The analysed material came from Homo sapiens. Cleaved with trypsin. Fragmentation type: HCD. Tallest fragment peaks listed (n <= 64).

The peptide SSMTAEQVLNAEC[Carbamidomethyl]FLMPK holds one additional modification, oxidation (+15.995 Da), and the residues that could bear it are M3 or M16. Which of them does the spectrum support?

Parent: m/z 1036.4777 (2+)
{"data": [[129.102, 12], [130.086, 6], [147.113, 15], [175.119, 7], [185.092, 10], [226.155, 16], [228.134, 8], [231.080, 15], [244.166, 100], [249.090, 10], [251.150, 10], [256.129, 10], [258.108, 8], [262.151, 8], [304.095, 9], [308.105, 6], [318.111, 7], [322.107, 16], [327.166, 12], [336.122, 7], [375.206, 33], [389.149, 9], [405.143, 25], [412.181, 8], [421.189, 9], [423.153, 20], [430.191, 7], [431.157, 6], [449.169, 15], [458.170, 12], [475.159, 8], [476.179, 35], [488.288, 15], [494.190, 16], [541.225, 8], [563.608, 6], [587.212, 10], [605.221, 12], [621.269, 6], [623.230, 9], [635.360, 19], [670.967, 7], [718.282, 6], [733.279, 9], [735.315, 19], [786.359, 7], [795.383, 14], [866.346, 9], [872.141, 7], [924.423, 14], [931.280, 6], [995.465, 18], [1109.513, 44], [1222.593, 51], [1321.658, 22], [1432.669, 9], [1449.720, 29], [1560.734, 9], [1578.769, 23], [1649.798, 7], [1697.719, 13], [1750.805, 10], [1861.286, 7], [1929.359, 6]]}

There is a fit between y3 at 375.206, y9 at 1109.513 and y10 at 1222.593 and M3, and none between y3 at 375.206, y9 at 1109.513 and y10 at 1222.593 and M16. The modification lies on M3, hence SSM[Oxidation]TAEQVLNAEC[Carbamidomethyl]FLMPK.

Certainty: confident
Assignments: y1-H2O = 129.102, y1-NH3 = 130.086, y1 = 147.113, y2-H2O = 226.155, int. QV = 228.134, int. M[Oxidation]T-H2O = 231.080, y2 = 244.166, int. M[Oxidation]T = 249.090, b3-CH4SO = 258.108, b3-H2O = 304.095, int. C[Carbamidomethyl]F = 308.105, int. SM[Oxidation]T-H2O = 318.111, b3 = 322.107, int. SM[Oxidation]T = 336.122, y3 = 375.206, b4-H2O = 405.143, int. C[Carbamidomethyl]FL = 421.189, b4 = 423.153, b5-CH4SO = 430.191, int. M[Oxidation]TAE = 449.169, int. NAEC[Carbamidomethyl] = 475.159, b5-H2O = 476.179, y4 = 488.288, b5 = 494.190, b6-H2O = 605.221, b6 = 623.230, y5 = 635.360, b7-H2O = 733.279, b8-CH4SO = 786.359, y6 = 795.383, y7 = 924.423, y8 = 995.465, y9 = 1109.513, y10 = 1222.593, y11 = 1321.658, y12 = 1449.720, y13-H2O = 1560.734, y13 = 1578.769, y14 = 1649.798